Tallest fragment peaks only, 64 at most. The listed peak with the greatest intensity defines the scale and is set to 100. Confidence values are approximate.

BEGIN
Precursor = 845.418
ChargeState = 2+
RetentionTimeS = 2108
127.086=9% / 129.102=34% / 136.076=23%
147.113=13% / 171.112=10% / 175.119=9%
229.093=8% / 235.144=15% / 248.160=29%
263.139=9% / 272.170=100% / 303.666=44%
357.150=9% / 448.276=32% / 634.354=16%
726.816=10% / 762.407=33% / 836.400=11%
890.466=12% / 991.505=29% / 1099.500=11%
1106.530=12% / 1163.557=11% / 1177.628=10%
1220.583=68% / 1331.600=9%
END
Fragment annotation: y1-H2O = 129.102; y1 = 147.113; b2 = 171.112; int(GGN) = 229.093; y2 = 248.160; int(GGNQ) = 357.150; y4 = 448.276; y5 = 634.354; y7 = 762.407; precursor-H2O 2+ = 836.400; y8 = 890.466; y9 = 991.505; y10 = 1106.530; y11 = 1163.557; y12 = 1220.583; y13-NH3 = 1331.600
Candidate peptides: {"IGGNQGGN(deam)TQGAWSLTK": "very high, 98%"}
Monoisotopic mass: 1688.8118 Da; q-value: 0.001; Residues whose order the peaks leave open: I1-G2, G3-Q5, G11-A12, S14-L15

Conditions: Organism(s): Burkholderia sp. H5.7(2011). Sample conditions: strain: SRS-46; genome: SAMN08567954; material: cells; treatment: uranyl nitrate; dose: 1000 µM uranium; time: 1 day; medium: 4 M medium with 0.04% yeast extract. Enzyme used for proteolysis: trypsin. Instrument of acquisition: Q Exactive.